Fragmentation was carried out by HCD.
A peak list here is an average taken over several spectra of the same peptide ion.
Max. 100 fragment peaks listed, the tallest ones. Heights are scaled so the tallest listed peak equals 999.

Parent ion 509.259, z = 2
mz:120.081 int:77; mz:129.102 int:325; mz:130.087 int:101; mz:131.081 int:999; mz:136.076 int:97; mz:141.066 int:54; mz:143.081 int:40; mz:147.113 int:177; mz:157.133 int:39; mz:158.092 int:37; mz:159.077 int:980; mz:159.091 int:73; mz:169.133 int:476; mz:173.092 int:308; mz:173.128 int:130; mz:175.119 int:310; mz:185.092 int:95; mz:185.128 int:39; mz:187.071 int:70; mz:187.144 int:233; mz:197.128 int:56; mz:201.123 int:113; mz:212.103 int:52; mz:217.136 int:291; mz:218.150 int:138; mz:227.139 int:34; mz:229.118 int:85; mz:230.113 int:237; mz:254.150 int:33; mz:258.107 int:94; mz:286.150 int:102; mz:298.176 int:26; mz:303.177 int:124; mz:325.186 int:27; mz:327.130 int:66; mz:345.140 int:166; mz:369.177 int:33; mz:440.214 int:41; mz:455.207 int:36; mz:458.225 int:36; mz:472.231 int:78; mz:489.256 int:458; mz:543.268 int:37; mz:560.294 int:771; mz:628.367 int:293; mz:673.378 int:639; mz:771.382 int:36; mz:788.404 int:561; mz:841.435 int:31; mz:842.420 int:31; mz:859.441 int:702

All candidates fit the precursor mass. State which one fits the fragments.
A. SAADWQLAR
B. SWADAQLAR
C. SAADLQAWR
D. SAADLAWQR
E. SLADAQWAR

Choose D, SAADLAWQR. b and y ions with a match: 7 for A, 2 for B, 9 for C, 11 for D and 4 for E.

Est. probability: 99%
What each peak is: a2 131.081 | b2-18 141.066 | int. AA 143.081 | int. LA-28 157.133 | y1-17 158.092 | b2 159.077 | imm(W) 159.091 | y1 175.119 | int. LA 185.128 | int. AD 187.071 | int. DL-28 201.123 | b3-18 212.103 | int. DL 229.118 | b3 230.113 | int. AAD 258.107 | y2-17 286.150 | y2 303.177 | b4-18 327.130 | b4 345.140 | b5-18 440.214 | b5 458.225 | y3-17 472.231 | y3 489.256 | y4-17 543.268 | y4 560.294 | y5 673.378 | y6-17 771.382 | y6 788.404 | y7-18 841.435 | y7-17 842.420 | y7 859.441